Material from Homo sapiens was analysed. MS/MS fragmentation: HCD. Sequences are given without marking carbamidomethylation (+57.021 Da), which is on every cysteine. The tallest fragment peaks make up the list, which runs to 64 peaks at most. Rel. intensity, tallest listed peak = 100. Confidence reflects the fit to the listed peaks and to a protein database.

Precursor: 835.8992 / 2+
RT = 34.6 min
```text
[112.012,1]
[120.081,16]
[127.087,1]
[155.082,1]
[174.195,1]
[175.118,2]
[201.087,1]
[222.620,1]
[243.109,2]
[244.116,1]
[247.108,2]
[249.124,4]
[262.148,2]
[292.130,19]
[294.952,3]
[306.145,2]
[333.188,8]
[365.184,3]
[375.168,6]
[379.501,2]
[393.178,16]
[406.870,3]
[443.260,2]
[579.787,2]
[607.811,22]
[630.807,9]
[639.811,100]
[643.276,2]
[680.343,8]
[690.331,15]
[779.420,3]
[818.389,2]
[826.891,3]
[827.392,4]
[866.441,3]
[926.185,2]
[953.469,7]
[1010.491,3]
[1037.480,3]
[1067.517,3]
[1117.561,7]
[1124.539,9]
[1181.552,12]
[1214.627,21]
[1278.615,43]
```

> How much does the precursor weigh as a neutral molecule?
1669.784 Da, obtained as 2 × (m/z − 1.00728).

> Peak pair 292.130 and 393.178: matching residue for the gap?
For a gap of 101.048, the match is threonine (T), with residue mass 101.048.

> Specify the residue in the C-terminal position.
Arginine (R)

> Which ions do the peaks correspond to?
175.118 is y1; 262.148 is y2; 333.188 is y3; 680.343 is y6; 779.420 is y7; 866.441 is y8; 953.469 is y9; 1010.491 is y10; 1067.517 is y11; 1124.539 is y12; 1181.552 is y13; 1278.615 is y14; 639.811 is y14^2; 690.331 is y15^2; 292.130 is b3; 393.178 is b4; 1117.561 is y13-CH4SO; 607.811 is y14-CH4SO^2; 630.807 is y14-H2O^2; 375.168 is b4-H2O; 643.276 is b8-H2O; 365.184 is a4; 826.891 is prec-H2O^2; 827.392 is prec-NH3^2; 127.087 is internal-PG-CO; 155.082 is internal-PG; 249.124 is internal-FT; 306.145 is internal-GFT; 120.081 is Imm-F

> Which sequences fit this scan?
SGFTPGGGGSSVSM[Oxidation]IASR (prob. 99%)

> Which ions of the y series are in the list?
y1, y2, y3, y6, y7, y8, y9, y10, y11, y12, y13, y14 and y15.

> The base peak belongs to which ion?
You are looking at y14^2 at m/z 639.811, which corresponds to the last 14 residues (PGGGGSSVSMIASR), charge 2+.

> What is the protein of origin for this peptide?
Nuclear autoantigenic sperm protein (NASP, P49321), residues 680 to 697.